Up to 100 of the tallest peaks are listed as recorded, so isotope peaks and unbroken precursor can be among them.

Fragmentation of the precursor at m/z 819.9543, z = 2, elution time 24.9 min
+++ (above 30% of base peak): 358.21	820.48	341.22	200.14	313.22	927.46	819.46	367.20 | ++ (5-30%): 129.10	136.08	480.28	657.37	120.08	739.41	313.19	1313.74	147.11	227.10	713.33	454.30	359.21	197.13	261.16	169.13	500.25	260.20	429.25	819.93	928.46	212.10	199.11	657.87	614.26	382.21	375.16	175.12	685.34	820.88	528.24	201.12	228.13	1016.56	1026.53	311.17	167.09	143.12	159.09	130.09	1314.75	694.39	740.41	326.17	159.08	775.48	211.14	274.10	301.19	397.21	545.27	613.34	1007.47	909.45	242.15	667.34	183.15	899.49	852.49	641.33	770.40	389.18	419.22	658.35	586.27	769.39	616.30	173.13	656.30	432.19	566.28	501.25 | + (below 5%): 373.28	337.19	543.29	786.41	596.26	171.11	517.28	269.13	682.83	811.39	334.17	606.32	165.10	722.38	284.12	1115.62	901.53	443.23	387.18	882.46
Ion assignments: 147.11 is y1, 260.20 is y2, 373.28 is y3, 901.53 is y7, 1016.56 is y8, 1115.62 is y9, 1313.74 is y11, 657.37 is y11²⁺, 197.13 is b2, 326.17 is b3, 129.10 is y1-H2O, 130.09 is y1-NH3, 1007.47 is b9-H2O, 169.13 is a2, 657.87 is y11²⁺ isotope, 1314.75 is y11 isotope
Candidate: VPEPTVDE[Carbamidomethyl]TIQILK
How sure: outside chance, 30%
Close rivals: VPEPTVD[Carbamidomethyl]ETIQILK [outside chance, 5%]
These differ only in where the modification sits.
Neutral mass: 1637.894 Da

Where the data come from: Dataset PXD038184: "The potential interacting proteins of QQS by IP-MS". Taxon: Arabidopsis thaliana. The study looks for proteins that interact with QQS during Arabidopsis pollen development. Anther proteins from wild type and from plants overexpressing tagged QQS (35S:QQS-Flag or 35S:QQS-GFP) at flower stages 12-15 were immunoprecipitated with anti-Flag or GFP-Trap beads and analysed by mass spectrometry. Sample conditions: material: anthers; time: flower stage 12-15; extract: immunoprecipitate. Protein cleavage by trypsin. How were the spectra acquired? On LTQ, using HCD.